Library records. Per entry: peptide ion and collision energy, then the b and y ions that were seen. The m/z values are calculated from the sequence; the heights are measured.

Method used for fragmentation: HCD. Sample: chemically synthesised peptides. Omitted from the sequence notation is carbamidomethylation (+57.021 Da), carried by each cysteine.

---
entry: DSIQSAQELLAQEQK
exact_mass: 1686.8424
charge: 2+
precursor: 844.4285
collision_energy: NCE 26
x: [1244.648, 603.310, 1086.579, 716.394, 1157.616, 958.520, 532.273, 829.478, 1372.707, 686.857, 404.214, 859.379, 316.150, 972.463, 444.209, 275.171, 1085.547, 531.241, 147.113, 1156.584, 743.399, 602.278, 203.066, 730.337, 1413.686, 1541.744, 1284.643]
rel: [100, 73, 56, 46, 43, 42, 37, 37, 25, 22, 20, 17, 16, 15, 15, 13, 13, 12, 11, 10, 10, 9, 7, 6, 3, 2, 2]
ann: ["y11+", "y5+", "y9+", "y6+", "y10+", "y8+", "y4+", "y7+", "y12+", "y12++", "y3+", "b8+", "b3+", "b9+", "b4+", "y2+", "b10+", "b5+", "y1+", "b11+", "y13++", "b6+", "b2+", "b7+", "b13+", "b14+", "b12+"]

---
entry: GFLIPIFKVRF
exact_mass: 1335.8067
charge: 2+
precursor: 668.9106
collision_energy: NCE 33
x: [906.556, 318.181, 453.782, 205.097, 696.419, 1019.640, 510.324, 809.503, 549.351, 431.265, 1132.724, 421.256, 166.086, 322.187, 405.255, 566.866, 348.713]
rel: [100, 59, 31, 23, 9, 6, 4, 3, 3, 2, 2, 2, 1, 1, 1, 1, 1]
ann: ["y7+", "b3+", "y7++", "b2+", "y5+", "y8+", "y8++", "y6+", "y4+", "b4+", "y9+", "y3+", "y1+", "y2+", "y6++", "y9++", "y5++"]

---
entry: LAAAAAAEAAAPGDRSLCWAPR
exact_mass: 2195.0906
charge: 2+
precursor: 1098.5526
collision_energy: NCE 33
x: [764.378, 1045.536, 740.394, 398.240, 811.431, 272.172, 469.277, 657.822, 1924.933, 889.435, 256.166, 693.341, 669.357, 1006.492, 175.119, 327.203, 970.973, 802.403, 864.418, 935.455, 828.899, 728.859, 540.314, 882.468, 185.128, 1314.637, 1853.896, 1667.817, 343.209]
rel: [100, 59, 30, 29, 27, 26, 25, 24, 23, 23, 23, 21, 20, 20, 16, 15, 15, 15, 14, 14, 14, 13, 13, 12, 10, 9, 8, 8, 8]
ann: ["y14++", "y8+", "b9+", "b5+", "b10+", "y2+", "b6+", "y11++", "b20+", "y7+", "b3+", "y12++", "b8+", "y20++", "y1+", "b4+", "y19++", "y6+", "y16++", "y18++", "y15++", "y13++", "b7+", "b11+", "b2+", "y11+", "b19+", "b18+", "y3+"]